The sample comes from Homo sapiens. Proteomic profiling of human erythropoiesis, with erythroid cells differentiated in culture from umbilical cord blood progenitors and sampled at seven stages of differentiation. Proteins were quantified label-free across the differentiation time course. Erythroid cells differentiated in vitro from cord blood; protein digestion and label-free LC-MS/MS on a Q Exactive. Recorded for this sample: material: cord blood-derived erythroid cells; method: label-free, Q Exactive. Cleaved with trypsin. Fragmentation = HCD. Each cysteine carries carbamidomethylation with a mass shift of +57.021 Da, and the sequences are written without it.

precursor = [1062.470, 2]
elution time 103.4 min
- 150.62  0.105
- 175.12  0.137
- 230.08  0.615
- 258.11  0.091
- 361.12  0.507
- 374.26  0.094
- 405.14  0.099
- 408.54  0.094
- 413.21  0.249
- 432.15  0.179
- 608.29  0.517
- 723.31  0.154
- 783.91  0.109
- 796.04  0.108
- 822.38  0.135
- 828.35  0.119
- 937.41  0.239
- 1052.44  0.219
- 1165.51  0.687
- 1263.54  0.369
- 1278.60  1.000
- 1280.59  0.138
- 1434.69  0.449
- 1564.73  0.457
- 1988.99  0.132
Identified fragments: 175.12 -> y1 +R, 608.29 -> y5, 723.31 -> y6 +D, 822.38 -> y7 +V, 937.41 -> y8 +D, 1052.44 -> y9 +D, 1165.51 -> y10 +L, 1278.60 -> y11 +I, 1434.69 -> y13 +GV, 230.08 -> b2 +DN, 361.12 -> b3 +M, 432.15 -> b4 +A, 258.11 -> int QE
Sequence: DNMAQEGVILDDVDSSVCR as its M+1 isotope (85%); or DNMAQ[+0.9840]EGVILDDVDSSVCR (5%)
Modified residues: only the fixed ones | Calculated monoisotopic mass: 2121.9307 Da | Cleavages seen: 12 of 18 | Protein: N-terminal Xaa-Pro-Lys N-methyltransferase 1 (NTMT1, Q9BV86) | Location: 167-185 | Organism: Homo sapiens | Precursor neutral mass: 2122.925 Da (M+1 peak) | Order taken from the database: D1-N2, Q5-E6, G7-V8, S15-C18